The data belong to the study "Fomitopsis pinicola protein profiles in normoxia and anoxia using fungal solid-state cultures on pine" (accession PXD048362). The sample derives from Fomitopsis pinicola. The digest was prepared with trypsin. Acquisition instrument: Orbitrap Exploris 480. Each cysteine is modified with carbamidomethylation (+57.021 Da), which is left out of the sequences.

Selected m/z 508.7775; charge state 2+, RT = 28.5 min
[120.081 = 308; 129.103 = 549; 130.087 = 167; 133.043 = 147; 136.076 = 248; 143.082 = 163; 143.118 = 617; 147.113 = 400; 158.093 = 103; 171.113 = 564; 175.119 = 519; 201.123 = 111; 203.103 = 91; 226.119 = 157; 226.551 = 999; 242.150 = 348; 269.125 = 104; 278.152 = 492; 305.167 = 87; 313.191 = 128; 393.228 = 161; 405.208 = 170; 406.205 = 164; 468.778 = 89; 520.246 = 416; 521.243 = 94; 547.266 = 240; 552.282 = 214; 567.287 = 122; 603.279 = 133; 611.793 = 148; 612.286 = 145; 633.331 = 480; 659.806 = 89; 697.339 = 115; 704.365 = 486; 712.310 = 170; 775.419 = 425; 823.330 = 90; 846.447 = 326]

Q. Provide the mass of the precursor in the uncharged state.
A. First m/z − 1.00728, then × 2: 1015.540 Da.

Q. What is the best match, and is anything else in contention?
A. GLAAALNSSGR
Conf.: 99%

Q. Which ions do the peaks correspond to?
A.
y1 175.119
y4 406.205
y5 520.246
y6 633.331
y7 704.365
y8 775.419
y9 846.447
b2 171.113
b3 242.150
b4 313.191
y1-NH3 158.093
a2 143.118
int. AA 143.082

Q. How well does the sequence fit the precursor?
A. The calculated value is m/z 508.7778, and the resulting error is -0.6 ppm.

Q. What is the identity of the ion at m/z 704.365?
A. That peak, m/z 704.365, is y7: the last 7 residues (ALNSSGR), charge 1+.

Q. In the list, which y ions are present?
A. y1, y4, y5, y6, y7, y8 and y9.